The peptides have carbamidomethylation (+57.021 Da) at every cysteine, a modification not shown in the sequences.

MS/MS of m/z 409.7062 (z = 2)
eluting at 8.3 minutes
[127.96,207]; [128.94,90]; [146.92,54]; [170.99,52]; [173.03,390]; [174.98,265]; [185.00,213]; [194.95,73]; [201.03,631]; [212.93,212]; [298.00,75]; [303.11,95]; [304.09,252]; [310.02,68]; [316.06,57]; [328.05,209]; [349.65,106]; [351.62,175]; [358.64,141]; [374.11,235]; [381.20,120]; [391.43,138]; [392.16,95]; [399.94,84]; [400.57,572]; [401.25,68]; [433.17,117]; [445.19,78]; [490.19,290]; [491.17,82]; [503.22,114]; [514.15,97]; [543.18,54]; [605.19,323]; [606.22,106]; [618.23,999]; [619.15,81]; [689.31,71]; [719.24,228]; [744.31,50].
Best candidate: VTDEAQR
Confidence: 99%
Formula: C32H55N11O14 | Theoretical neutral mass: 817.3930 Da | Cleavages seen: 6 of 6 | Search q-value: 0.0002 | Source protein: Periplasmic oligopeptide-binding protein OppA (oppA, P23843) | Neutral mass: 817.398 Da
Peak identities:
[127.96,207] [?]; [128.94,90] [?]; [146.92,54] [?]; [170.99,52] [?]; [173.03,390] [a2]; [174.98,265] [y1]; [185.00,213] [?]; [194.95,73] [?]; [201.03,631] [b2]; [212.93,212] [?]; [298.00,75] [b3-H2O]; [303.11,95] [y2]; [304.09,252] [?]; [310.02,68] [y5++]; [316.06,57] [b3]; [328.05,209] [?]; [349.65,106] [?]; [351.62,175] [?]; [358.64,141] [?]; [374.11,235] [y3]; [381.20,120] [?]; [391.43,138] [?]; [392.16,95] [?]; [399.94,84] [?]; [400.57,572] [parent-H2O++]; [401.25,68] [?]; [433.17,117] [?]; [445.19,78] [b4]; [490.19,290] [?]; [491.17,82] [?]; [503.22,114] [y4]; [514.15,97] [?]; [543.18,54] [?]; [605.19,323] [?]; [606.22,106] [?]; [618.23,999] [y5]; [619.15,81] [y5 M+1]; [689.31,71] [?]; [719.24,228] [y6]; [744.31,50] [?].

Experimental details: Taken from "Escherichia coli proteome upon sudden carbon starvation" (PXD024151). Source species: Escherichia coli. Sample conditions: material: cells. The proteins were cleaved with trypsin. The measurements used LTQ Orbitrap Elite as the mass spectrometer and CID for fragmentation. Low-resolution MS/MS; allow 0.5 m/z on fragment masses.